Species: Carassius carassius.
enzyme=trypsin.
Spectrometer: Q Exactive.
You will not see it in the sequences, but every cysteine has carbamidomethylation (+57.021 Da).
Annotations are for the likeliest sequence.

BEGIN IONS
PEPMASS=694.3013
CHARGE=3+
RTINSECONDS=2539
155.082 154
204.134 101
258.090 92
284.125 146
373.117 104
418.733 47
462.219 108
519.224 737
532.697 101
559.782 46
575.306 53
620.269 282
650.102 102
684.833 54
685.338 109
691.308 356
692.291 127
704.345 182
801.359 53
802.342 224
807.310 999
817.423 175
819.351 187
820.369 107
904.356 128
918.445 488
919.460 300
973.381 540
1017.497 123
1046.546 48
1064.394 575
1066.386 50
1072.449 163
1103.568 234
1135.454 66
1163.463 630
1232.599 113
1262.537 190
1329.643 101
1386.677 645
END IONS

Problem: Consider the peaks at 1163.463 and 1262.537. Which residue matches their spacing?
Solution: The gap equals 99.074 and corresponds to valine (V), which has a residue mass of 99.068.

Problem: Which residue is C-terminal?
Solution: Lysine, written K.

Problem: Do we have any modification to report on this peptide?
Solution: No, there is none to report.

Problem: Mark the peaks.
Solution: 519.224 y_4, 620.269 y_5, 691.308 y_6, 819.351 y_7, 918.445 y_8, 1017.497 y_9, 692.291 b_5, 807.310 b_6, 904.356 b_7, 1064.394 b_8, 532.697 b_8++, 1163.463 b_9, 1262.537 b_10, 801.359 y_7-H2O, 802.342 y_7-NH3, 258.090 internal PC, 373.117 internal PCD

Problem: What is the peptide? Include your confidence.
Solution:
* RPCDYDPCVVQATPCDK: near certain, 99%
Probable second peptide in the scan: GPEGQTLEIEEGK [z=2] - 155.082 b_2, 204.134 y_2, 284.125 b_3, 462.219 y_4, 575.306 y_5, 704.345 y_6, 1232.599 y_11